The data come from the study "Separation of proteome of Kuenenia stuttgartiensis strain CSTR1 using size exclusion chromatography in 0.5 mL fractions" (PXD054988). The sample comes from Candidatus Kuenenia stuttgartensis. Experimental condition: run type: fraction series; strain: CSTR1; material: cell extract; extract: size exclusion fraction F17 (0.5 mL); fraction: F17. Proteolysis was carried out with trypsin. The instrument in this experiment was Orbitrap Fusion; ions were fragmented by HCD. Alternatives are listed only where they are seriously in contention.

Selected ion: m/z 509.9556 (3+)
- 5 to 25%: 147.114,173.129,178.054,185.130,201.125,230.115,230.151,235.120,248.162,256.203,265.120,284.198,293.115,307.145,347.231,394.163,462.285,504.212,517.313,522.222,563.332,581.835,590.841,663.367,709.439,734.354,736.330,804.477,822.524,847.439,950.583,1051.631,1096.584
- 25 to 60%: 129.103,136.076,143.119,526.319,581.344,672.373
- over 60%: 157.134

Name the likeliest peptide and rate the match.
1. AIYETQIKPHVTK | confident

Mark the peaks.
y1-18: 129.103
Imm-Y: 136.076
y1: 147.114
a2: 157.134
internal-VT-28: 173.129
b2: 185.130
internal-VT: 201.125
internal-TQ: 230.115
y2-18: 230.151
internal-PH: 235.120
y2: 248.162
internal-YE-28: 265.120
internal-YE: 293.115
y3: 347.231
internal-YET: 394.163
internal-KPHV: 462.285
y9-18^2: 517.313
internal-YETQ: 522.222
y9^2: 526.319
y5-18: 563.332
y5: 581.344
y10-18^2: 581.835
y10^2: 590.841
y11-18^2: 663.367
y11^2: 672.373
y6: 709.439
y7: 822.524
y8: 950.583
y9: 1051.631

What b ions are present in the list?
b2.

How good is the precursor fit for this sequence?
Computed m/z 509.9558, giving -0.5 ppm error.